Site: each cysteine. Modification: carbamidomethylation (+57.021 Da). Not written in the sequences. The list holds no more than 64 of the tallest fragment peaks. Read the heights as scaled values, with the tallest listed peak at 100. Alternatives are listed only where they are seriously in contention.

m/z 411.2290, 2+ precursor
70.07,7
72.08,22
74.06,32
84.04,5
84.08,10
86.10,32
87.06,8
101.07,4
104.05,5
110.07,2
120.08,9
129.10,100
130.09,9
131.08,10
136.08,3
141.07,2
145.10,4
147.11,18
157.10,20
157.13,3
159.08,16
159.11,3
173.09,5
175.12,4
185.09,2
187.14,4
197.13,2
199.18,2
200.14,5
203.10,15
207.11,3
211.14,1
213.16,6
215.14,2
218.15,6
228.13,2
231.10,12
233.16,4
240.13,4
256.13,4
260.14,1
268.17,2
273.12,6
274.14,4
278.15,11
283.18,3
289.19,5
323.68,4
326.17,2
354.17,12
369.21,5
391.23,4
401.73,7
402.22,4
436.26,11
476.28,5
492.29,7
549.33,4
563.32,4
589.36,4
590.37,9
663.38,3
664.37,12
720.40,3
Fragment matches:
m/z 147.11: y1 +K
m/z 218.15: y2 +A
m/z 289.19: y3 +A
m/z 436.26: y4 +F
m/z 549.33: y5 +I
m/z 663.38: y6 +N
m/z 720.40: y7 +G
m/z 159.08: b2 +TG
m/z 273.12: b3 +N
m/z 129.10: y1-H2O
m/z 130.09: y1-NH3
m/z 200.14: y2-H2O
m/z 323.68: y6-NH3^2
m/z 141.07: b2-H2O
m/z 74.06: a1
m/z 131.08: a2
m/z 402.22: prec-H2O^2
m/z 84.08: immonium K-NH3
m/z 86.10: immonium L/I
m/z 87.06: immonium N
m/z 120.08: immonium F
Suggested sequence: TGNIFAAK
Confidence: 99%
Not ruled out: none
PTMs: none
Molecular formula: C37H60N10O11
Monoisotopic mass: 820.4443 Da
Precursor mass error: -1.0 ppm
Bond coverage: 7 of 7
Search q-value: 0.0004
Source protein: non-specific serine/threonine protein kinase (PSYICH_LOCUS4557, A0A9P0CR31)
Measured neutral mass: 820.443 Da
Residues whose order the peaks leave open: none

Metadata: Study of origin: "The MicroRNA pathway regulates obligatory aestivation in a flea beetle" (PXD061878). Organism: Psylliodes chrysocephalus. The study asks whether the microRNA pathway regulates obligatory summer dormancy (aestivation) in the cabbage stem flea beetle. Female adults fed dsRNA against Dicer-1 and Drosha, or control dsRNA against GFP, were sampled before aestivation (5 days) and during aestivation (15 days), with controls also at 30 days. Whole-body proteomes were compared by label-free quantification. Sample details: material: whole body, adult females (pool of 4). The protease used was trypsin. Tandem mass spectra were obtained on Q Exactive by means of HCD fragmentation.